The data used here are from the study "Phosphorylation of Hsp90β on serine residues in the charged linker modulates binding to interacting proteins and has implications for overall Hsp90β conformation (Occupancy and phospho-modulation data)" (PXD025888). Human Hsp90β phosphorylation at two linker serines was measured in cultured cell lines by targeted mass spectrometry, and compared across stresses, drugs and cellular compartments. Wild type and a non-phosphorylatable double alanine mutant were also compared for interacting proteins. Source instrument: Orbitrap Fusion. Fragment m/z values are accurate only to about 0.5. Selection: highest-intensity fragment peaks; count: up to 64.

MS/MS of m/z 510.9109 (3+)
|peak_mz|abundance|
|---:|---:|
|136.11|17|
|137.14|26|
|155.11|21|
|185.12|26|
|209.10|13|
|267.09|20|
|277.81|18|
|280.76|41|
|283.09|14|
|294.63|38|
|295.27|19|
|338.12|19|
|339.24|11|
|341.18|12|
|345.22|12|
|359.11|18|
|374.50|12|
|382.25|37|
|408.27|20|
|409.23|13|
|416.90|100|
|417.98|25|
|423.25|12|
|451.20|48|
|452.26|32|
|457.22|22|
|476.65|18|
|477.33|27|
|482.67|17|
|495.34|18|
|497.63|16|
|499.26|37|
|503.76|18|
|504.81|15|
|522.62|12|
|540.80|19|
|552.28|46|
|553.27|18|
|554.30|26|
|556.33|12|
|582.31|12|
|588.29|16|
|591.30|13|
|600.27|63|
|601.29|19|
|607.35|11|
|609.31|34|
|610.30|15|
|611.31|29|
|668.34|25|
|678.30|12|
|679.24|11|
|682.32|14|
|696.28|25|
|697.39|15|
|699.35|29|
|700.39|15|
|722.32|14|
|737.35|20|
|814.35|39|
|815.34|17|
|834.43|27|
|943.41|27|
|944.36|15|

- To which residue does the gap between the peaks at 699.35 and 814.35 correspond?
  gap=115.00; residue=aspartate (D); residue mass=115.03

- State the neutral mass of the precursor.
  It is 1529.711 Da, since (m/z − 1.00728) × 3 gives that value.

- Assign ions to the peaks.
  185.12 (y1 +R[Label:13C(6)15N(4)]), 499.26 (y4 +GQE), 600.27 (y5 +T), 699.35 (y6 +V), 814.35 (y7 +D), 943.41 (y8 +E), 540.80 (y9++ +H), 267.09 (b2 +HE), 338.12 (b3 +A), 451.20 (b4 +L), 588.29 (b5 +H), 294.63 (b5++), 359.11 (b6++ +E), 416.90 (b7++ +D), 609.31 (b11++), 582.31 (y5-H2O), 457.22 (b8-H2O++), 423.25 (a4), 601.29 (y5 M+1), 700.39 (y6 M+1), 815.34 (y7 M+1), 944.36 (y8 M+1)

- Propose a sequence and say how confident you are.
  HEALHEDVTGQER[Label:13C(6)15N(4)] 0.99

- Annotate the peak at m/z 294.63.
  For m/z 294.63, the assignment is b5++: the first 5 residues (HEALH), charge 2+.

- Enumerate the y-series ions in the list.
  y1, y4, y5, y6, y7, y8 and y9.